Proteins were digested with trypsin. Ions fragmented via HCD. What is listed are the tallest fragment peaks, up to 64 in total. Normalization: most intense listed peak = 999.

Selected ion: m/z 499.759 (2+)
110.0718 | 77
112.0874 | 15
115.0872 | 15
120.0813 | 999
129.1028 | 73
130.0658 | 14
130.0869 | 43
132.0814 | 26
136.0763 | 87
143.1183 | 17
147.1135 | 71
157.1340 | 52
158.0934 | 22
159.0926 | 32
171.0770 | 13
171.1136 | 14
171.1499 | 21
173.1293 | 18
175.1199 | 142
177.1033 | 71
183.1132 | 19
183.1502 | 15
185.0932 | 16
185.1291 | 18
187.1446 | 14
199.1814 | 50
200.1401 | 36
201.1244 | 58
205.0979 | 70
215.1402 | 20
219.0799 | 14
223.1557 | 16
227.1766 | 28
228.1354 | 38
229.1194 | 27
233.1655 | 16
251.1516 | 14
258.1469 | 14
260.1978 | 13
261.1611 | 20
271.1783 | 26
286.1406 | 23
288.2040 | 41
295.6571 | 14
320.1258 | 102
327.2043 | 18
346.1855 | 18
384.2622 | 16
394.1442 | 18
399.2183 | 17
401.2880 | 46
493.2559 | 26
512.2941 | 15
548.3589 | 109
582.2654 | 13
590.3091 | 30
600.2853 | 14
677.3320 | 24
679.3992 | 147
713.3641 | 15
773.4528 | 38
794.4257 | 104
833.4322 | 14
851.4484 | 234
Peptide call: FGDMFLLR
How sure: almost certain, 99%
Alternatives: -
Mods: none | Chemical formula: C47H71N11O11S | Intensity explained: 66% | Backbone bonds with an ion: 7 of 7
Labelled peaks:
120.0813,imm F
851.4484,y7
679.3992,y5
175.1199,y1
548.3589,y4
794.4257,y6
320.1258,b3
177.1033,a2
205.0979,b2
199.1814,int LL-28
401.2880,y3
288.2040,y2
227.1766,int LL
271.1783,y2-17
158.0934,y1-17
261.1611,int FL
394.1442,int DMF
384.2622,y3-17
233.1655,int FL-28
112.0874,imm R-17
833.4322,y7-18